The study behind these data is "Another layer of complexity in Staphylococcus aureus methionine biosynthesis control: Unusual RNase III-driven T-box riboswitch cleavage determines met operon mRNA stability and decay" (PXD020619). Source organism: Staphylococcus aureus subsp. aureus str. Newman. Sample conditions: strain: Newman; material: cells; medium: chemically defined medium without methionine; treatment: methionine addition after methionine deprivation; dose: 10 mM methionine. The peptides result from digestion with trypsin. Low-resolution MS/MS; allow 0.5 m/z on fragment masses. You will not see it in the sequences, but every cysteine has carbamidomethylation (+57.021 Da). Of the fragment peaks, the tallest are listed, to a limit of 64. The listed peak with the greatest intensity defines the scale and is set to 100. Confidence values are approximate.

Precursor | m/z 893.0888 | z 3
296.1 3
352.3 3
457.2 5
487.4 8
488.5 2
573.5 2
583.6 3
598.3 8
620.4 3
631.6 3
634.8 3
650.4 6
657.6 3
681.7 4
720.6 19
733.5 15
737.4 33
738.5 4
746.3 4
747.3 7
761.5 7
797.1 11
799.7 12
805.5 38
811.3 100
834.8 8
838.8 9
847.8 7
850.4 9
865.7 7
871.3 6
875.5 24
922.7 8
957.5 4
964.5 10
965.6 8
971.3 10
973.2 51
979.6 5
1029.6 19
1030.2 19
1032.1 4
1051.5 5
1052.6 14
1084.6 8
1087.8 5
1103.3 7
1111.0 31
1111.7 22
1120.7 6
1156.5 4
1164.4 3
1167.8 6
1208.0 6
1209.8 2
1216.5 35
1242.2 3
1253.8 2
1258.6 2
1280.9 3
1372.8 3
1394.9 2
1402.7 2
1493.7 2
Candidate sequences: {"DMPIYITNK[Label:13C(6)15N(2)]PTDNNSDISYSTNR[Label:13C(6)15N(4)]": "99%"}
Chemical formula: C100[13C]12H175N25[15N]6O42S
Mass error: -0.4 ppm
Intensity explained: 54%
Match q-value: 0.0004
Protein's organism: Staphylococcus aureus
Precursor neutral mass: 2676.245 Da
Assignments: 457.2 [b4] | 487.4 [y4] | 488.5 [y4 isotope] | 620.4 [b5] | 650.4 [y5] | 733.5 [b6] | 737.4 [y6] | 738.5 [y6 isotope] | 811.3 [y21 3+] | 850.4 [y7] | 865.7 [y15 2+] | 922.7 [y16 2+] | 971.3 [b17 2+] | 973.2 [y17 2+] | 1029.6 [y18 2+] | 1052.6 [y9] | 1084.6 [b9] | 1111.0 [y19 2+] | 1167.8 [y20 2+] | 1216.5 [y21 2+]